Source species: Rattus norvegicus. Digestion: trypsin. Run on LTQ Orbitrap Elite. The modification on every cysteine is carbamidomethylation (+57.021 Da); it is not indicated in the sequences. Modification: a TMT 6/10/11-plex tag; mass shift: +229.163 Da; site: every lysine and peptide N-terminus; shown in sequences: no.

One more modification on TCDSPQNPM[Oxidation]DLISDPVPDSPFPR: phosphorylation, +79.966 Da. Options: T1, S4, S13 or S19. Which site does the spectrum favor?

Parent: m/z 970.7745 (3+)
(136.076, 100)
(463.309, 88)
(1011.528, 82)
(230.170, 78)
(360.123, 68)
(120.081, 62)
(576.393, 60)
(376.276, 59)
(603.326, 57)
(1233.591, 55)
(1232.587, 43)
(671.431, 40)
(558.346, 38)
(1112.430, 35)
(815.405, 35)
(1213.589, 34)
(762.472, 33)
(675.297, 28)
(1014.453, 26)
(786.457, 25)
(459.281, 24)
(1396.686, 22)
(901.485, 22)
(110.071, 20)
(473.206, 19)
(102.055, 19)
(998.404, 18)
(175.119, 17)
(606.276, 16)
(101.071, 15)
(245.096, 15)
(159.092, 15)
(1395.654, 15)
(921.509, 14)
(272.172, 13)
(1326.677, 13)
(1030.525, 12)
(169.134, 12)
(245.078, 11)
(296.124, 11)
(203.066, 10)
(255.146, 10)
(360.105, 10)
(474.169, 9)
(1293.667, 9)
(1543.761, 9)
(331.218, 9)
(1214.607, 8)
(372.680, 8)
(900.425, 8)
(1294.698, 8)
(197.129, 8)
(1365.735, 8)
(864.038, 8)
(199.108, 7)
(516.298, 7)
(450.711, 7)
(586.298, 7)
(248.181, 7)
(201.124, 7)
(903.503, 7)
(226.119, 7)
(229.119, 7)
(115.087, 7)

The site turns out to be S4: TCDS[Phospho]PQNPM[Oxidation]DLISDPVPDSPFPR. What is seen for b1 at 331.218 and b3 at 606.276 fits S4 and does not fit T1. Placement on S4 fits b7 at 1112.430, y11 at 1213.589 and y12 at 1326.677; placement on S13 does not. Localization to S4 is in line with y5 at 603.326, y9 at 1011.528 and b7 at 1112.430; localization to S19 is not.

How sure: high
Identified fragments:
y1	175.119
y2	272.172
y4	516.298
y5	603.326
y7	815.405
y9	1011.528
y11	1213.589
y12	1326.677
b1	331.218
b3	606.276
b7	1112.430
y2-NH3	255.146
y5-NH3	586.298
b4-H3PO4	675.297
b7-H3PO4	1014.453
internal PM[Oxidation]D	360.123
internal PM[Oxidation]DL	473.206
internal NPM[Oxidation]D	474.169
imm Q	101.071
imm F	120.081
intact tag	230.170